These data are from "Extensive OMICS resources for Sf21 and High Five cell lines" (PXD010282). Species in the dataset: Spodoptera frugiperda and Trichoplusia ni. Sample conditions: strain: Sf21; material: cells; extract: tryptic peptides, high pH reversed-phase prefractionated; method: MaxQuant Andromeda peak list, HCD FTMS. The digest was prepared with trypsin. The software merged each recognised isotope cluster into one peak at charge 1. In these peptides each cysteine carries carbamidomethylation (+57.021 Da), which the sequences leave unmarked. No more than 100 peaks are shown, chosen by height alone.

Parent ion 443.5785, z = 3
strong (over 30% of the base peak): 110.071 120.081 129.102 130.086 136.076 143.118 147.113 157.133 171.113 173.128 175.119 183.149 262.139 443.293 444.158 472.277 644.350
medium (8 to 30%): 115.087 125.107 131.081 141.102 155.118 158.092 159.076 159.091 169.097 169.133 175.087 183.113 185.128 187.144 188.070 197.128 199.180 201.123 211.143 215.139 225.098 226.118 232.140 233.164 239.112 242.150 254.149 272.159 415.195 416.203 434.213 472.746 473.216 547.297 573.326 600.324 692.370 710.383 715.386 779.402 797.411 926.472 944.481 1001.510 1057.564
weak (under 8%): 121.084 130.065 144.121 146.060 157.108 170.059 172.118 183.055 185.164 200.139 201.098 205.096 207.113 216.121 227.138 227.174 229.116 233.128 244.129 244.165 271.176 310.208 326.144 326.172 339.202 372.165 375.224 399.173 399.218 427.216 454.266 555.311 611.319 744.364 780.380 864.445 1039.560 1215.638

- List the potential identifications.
  LSALFSHTPLDK
Certainty: almost certain

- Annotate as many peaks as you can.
  147.113 = y1+, 262.139 = y2+, 375.224 = y3+, 472.277 = y4+, 573.326 = y5+, 710.383 = y6+, 797.411 = y7+, 944.481 = y8+, 472.746 = y8++, 1057.564 = y9+, 1215.638 = y11+, 201.123 = b2+, 272.159 = b3+, 129.102 = y1-H2O+, 130.086 = y1-NH3+, 244.129 = y2-H2O+, 454.266 = y4-H2O+, 555.311 = y5-H2O+, 692.370 = y6-H2O+, 779.402 = y7-H2O+, 780.380 = y7-NH3+, 926.472 = y8-H2O+, 1039.560 = y9-H2O+, 183.113 = b2-H2O+, 254.149 = b3-H2O+, 173.128 = a2+, 244.165 = a3+, 326.144 = int(SHT), 326.172 = int(PLD), 372.165 = int(FSH), 427.216 = int(TPLD), 473.216 = int(FSHT), 110.071 = imm(H), 120.081 = imm(F), 121.084 = imm(F) isotope

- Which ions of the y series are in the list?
  y1, y2, y3, y4, y5, y6, y7, y8, y9 and y11.

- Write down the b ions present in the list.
  b2 and b3.